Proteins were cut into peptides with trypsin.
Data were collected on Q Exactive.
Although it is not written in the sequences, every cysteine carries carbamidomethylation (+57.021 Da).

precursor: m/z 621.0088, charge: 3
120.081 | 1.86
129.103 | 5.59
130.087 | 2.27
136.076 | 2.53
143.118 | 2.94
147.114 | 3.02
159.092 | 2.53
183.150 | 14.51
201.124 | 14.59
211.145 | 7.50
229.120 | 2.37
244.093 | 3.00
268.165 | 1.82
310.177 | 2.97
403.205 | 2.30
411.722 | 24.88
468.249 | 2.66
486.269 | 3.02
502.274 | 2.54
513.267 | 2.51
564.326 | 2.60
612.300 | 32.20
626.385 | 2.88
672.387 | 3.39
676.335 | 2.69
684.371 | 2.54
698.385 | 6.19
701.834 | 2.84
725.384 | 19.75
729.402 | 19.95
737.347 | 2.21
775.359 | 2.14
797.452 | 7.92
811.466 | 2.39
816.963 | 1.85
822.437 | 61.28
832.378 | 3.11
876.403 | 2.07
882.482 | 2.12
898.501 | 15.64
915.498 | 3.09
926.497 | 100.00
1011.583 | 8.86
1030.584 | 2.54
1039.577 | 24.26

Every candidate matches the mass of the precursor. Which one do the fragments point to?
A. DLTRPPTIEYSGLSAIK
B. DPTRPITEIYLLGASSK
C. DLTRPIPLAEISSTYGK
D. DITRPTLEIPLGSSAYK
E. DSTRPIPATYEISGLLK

DITRPTLEIPLGSSAYK, choice D. b and y ions matched in the spectrum: 4 for A, 1 for B, 5 for C, 14 for D and 1 for E.

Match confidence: firm, 99%
Matched peaks:
129.103	y1-H2O
130.087	y1-NH3
136.076	imm. Y
147.114	y1
183.150	internal-IP-CO
201.124	a2
211.145	internal-IP
229.120	b2
268.165	internal-PLG
310.177	y2
403.205	y8-NH3++
411.722	y8++
468.249	y4
486.269	b4
513.267	internal-PLGSSA
612.300	y6
684.371	b6
725.384	y7
797.452	b7
816.963	y15++
822.437	y8
898.501	a8
926.497	b8
1011.583	a9
1039.577	b9